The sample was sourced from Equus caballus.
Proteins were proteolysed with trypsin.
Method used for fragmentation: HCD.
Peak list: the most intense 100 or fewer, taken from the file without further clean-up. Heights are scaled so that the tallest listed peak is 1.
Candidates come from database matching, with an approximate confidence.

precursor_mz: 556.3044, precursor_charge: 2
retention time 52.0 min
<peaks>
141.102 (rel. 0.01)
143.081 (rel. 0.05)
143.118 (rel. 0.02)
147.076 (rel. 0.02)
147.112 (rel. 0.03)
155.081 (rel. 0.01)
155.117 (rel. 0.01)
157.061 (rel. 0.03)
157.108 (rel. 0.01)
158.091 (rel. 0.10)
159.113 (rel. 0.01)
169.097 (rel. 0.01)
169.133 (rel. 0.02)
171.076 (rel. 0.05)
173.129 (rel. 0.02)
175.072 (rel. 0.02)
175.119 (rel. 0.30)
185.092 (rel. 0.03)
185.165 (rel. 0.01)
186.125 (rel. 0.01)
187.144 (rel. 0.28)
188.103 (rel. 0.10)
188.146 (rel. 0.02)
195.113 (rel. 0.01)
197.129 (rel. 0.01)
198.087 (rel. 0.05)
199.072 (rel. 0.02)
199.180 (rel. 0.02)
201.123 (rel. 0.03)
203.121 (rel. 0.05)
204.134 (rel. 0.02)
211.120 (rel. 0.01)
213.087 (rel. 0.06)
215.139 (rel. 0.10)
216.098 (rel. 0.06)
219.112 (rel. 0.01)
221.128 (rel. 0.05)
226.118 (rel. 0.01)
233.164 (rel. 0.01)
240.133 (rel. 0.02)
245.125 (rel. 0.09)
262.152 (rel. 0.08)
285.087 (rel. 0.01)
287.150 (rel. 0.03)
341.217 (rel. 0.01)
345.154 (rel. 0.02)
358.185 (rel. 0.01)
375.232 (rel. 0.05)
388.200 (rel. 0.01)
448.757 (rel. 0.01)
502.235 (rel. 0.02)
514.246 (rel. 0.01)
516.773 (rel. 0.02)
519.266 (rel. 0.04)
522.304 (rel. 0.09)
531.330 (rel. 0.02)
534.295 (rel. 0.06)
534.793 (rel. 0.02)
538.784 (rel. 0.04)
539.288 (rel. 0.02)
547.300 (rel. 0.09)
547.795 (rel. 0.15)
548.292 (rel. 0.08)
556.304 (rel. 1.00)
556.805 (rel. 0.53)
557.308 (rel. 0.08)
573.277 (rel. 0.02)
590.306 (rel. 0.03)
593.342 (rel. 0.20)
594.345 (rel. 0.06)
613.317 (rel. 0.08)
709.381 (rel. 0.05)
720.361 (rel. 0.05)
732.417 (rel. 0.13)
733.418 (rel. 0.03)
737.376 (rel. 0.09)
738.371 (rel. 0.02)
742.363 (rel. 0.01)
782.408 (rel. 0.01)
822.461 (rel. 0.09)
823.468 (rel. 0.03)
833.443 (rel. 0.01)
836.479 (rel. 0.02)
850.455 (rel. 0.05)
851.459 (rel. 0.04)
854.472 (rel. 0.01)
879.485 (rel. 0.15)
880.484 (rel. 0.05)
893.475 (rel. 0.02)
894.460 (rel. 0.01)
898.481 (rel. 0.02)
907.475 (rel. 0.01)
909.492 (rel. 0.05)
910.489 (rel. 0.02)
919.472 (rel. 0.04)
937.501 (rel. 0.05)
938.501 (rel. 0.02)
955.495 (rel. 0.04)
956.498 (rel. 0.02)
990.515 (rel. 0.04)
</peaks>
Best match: NTFRAFISR, 99%
Calculated mass: 1110.5934 Da | Error: +0.7 ppm | Share of listed intensity explained: 72% | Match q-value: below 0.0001 | From protein: Vanin 2 (VNN1, A0A5F5Q314) | Taxon: Equus caballus | Precursor neutral mass: 1110.594 Da
What each peak is: 175.119 [y1 +R], 262.152 [y2 +S], 375.232 [y3 +I], 522.304 [y4 +F], 593.342 [y5 +A], 448.757 [y7++ +FR], 216.098 [b2 +NT], 519.266 [b4 +FR], 590.306 [b5 +A], 737.376 [b6 +F], 850.455 [b7 +I], 937.501 [b8 +S], 157.108 [y1-H2O], 158.091 [y1-NH3], 245.125 [y2-NH3], 732.417 [y6-NH3], 879.485 [y7-NH3], 198.087 [b2-H2O], 199.072 [b2-NH3], 345.154 [b3-H2O], 502.235 [b4-NH3], 573.277 [b5-NH3], 919.472 [b8-H2O], 188.103 [a2], 709.381 [a6], 822.461 [a7], 909.492 [a8], 547.300 [prec-H2O++], 547.795 [prec-NH3++], 556.304 [prec++], 173.129 [internal IS-CO], 201.123 [internal IS], 219.112 [internal AF], 548.292 [prec-NH3++ isotope], 556.805 [prec++ isotope], 557.308 [prec++ 2nd isotope], 594.345 [y5 isotope], 733.418 [y6-NH3 isotope], 823.468 [a7 isotope], 851.459 [b7 isotope], 880.484 [y7-NH3 isotope], 910.489 [a8 isotope], 938.501 [b8 isotope]